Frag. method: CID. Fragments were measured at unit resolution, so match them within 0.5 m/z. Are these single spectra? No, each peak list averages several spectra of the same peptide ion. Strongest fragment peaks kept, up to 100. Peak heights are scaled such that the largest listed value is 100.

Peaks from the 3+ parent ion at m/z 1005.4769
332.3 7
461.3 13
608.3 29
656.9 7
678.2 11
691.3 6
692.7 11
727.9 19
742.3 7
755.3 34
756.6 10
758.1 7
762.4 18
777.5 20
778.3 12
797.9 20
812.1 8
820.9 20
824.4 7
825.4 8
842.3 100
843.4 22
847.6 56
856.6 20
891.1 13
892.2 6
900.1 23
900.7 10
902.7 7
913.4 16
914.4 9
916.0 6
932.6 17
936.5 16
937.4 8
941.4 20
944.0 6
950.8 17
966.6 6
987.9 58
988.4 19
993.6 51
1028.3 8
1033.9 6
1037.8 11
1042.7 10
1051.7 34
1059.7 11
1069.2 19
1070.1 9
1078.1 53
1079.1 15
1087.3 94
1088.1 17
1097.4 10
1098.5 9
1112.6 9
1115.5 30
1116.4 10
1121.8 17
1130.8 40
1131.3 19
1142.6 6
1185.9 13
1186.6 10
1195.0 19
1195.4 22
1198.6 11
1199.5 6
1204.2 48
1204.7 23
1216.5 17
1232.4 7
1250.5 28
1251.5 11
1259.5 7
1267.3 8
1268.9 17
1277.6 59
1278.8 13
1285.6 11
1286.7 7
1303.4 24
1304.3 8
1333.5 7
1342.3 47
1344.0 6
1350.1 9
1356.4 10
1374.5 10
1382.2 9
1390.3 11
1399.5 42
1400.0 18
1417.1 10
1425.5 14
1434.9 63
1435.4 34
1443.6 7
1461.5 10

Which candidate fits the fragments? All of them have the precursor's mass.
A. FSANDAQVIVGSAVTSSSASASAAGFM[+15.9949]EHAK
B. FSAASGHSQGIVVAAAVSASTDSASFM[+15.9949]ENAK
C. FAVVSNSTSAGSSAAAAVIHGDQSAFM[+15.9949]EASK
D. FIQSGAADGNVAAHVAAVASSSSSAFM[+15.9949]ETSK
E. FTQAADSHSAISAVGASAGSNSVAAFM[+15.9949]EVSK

The answer is B. Matched b and y ions by option: 8 for A, 31 for B, 5 for C, 7 for D and 11 for E.

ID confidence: confident, 99%
Peak labels: 332.3 y3, 461.3 y4, 608.3 y5, 656.9 b14²⁺, 692.7 b15²⁺, 727.9 b16²⁺, 755.3 y6, 777.5 b17²⁺, 812.1 b18-H2O²⁺, 820.9 b18²⁺, 824.4 y7-H2O, 825.4 y7-NH3, 842.3 y7, 843.4 y7 M+1, 847.6 b19-H2O²⁺, 856.6 b19²⁺, 891.1 b20-H2O²⁺, 900.1 b20²⁺, 913.4 y8, 914.4 y8 M+1, 1033.9 y21-H2O²⁺, 1051.7 b23²⁺, 1078.1 b24-H2O²⁺, 1087.3 b24²⁺, 1097.4 y10-H2O, 1098.5 y10-H2O M+1, 1115.5 y10, 1116.4 y10 M+1, 1130.8 b25²⁺, 1142.6 b12, 1204.2 b26²⁺, 1216.5 y11, 1277.6 b27²⁺, 1285.6 y12-H2O, 1286.7 y12-H2O M+1, 1303.4 y12, 1304.3 y12 M+1, 1342.3 b28²⁺, 1374.5 y13, 1399.5 b29²⁺, 1434.9 b30²⁺, 1443.6 y14-H2O, 1461.5 y14